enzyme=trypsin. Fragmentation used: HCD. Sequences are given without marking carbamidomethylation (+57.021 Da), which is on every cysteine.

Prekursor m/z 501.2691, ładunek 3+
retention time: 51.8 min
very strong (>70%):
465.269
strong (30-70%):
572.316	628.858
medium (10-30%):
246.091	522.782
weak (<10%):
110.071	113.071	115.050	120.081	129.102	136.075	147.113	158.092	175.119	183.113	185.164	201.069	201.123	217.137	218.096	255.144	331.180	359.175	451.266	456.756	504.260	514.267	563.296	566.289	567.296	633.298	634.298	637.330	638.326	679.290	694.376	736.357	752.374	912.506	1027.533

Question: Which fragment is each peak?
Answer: 465.269: y8++, 572.316: y10++, 628.858: y11++, 522.782: y9++, 246.091: b3+, 175.119: y1+, 456.756: y8-NH3++, 120.081: imm. F, 694.376: y12++, 331.180: a4+, 563.296: y5+, 912.506: y8-NH3+, 158.092: y1-NH3+, 359.175: b4+, 514.267: y9-NH3++, 115.050: b2+, 1027.533: y9-NH3+, 218.096: a3+, 255.144: y2-NH3+

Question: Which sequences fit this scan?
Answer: GGMIVDPLRSGFPR, 0.99

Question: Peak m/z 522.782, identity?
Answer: The signal at m/z 522.782 corresponds to y9++, namely the last 9 residues (DPLRSGFPR), charge 2+.